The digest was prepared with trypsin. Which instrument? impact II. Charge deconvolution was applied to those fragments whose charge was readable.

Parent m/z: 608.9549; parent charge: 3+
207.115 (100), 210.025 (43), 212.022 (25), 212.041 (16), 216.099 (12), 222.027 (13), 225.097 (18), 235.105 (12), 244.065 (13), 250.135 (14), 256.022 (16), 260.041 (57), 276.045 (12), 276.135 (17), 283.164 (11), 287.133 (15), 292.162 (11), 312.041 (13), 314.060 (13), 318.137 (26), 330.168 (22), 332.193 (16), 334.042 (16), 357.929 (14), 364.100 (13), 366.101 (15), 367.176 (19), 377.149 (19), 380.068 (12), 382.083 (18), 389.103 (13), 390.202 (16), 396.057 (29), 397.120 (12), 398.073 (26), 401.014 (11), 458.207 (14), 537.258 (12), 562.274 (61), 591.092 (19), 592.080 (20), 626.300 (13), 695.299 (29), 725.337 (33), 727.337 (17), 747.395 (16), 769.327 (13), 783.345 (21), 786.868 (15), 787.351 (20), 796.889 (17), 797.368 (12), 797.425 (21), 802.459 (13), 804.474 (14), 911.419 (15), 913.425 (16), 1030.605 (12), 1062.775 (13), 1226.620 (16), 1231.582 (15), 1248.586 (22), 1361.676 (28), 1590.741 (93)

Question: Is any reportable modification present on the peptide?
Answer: Yes, specifically carbamidomethylation on C12.

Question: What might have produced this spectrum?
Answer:
#1 SFNDLHSLWYNC(cam)LR 99%

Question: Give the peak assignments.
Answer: 562.274 -> y4, 725.337 -> y5, 911.419 -> y6, 1248.586 -> y9, 1361.676 -> y10, 1590.741 -> y12, 235.105 -> b2, 769.327 -> b12^2+, 786.868 -> y12-H2O^2+, 783.345 -> b7-H2O, 207.115 -> a2

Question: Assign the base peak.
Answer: m/z 207.115: a2, the first 2 residues (SF), charge 1+, minus CO.

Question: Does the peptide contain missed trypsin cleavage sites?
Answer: No missed cleavages.

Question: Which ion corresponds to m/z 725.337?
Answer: The signal at m/z 725.337 corresponds to y5, namely the last 5 residues (YNCLR), charge 1+.

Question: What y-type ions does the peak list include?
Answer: y4, y5, y6, y9, y10 and y12.